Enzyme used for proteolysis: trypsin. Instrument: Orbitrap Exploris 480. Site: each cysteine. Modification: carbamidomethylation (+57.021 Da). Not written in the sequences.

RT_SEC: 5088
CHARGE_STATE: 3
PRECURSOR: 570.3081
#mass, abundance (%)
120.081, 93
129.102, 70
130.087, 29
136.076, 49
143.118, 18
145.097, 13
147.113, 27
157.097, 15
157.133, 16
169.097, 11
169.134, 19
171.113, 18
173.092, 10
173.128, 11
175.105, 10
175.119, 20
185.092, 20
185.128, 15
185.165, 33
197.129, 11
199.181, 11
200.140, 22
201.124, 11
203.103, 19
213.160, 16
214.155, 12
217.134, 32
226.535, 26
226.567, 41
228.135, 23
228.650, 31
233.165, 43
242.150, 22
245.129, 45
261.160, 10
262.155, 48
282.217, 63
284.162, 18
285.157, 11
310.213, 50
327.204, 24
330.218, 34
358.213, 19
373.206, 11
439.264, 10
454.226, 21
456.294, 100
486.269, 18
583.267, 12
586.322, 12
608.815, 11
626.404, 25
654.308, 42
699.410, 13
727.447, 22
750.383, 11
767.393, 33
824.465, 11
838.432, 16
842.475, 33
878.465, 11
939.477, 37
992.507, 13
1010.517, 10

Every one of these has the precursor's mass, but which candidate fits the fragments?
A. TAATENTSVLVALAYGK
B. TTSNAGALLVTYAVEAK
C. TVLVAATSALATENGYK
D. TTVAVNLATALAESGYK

(D)

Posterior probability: 99%
Peak assignments: 129.10 is y(1)-H2O | 136.08 is imm. Y | 654.31 is y(6) | 939.48 is y(9) | 767.39 is y(7) | 130.09 is y(1)-NH3 | 147.11 is y(1) | 327.20 is VNL internal | 454.23 is y(4) | 185.09 is b(2)-H2O | 203.10 is b(2) | 284.16 is b(3)-H2O | 838.43 is y(8) | 992.51 is y(10)-H2O | 699.41 is b(7) | 583.27 is y(5) | 586.32 is b(6) | 285.16 is AVN internal | 373.21 is b(4) | 1010.52 is y(10) | 175.11 is a(2)